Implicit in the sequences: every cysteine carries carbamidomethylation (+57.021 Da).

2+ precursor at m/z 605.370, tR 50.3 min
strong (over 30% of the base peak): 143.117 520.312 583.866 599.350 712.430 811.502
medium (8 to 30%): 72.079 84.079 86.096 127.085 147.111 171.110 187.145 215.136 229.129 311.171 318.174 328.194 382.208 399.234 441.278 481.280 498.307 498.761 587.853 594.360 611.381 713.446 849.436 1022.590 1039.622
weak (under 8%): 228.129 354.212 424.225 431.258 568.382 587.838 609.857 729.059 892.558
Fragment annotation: no ion series assigned
Peptide call: unassigned
Measured neutral mass: 1208.725 Da

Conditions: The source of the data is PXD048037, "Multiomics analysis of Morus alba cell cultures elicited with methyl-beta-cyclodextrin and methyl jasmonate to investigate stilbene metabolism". Organism of origin: Morus alba. Conditions of this sample: material: suspension culture cells; extract: total protein, phenol extraction, tryptic digest. The sample was digested using trypsin. Instrument: 6550 iFunnel Q-TOF LC/MS (fragmentation by CID).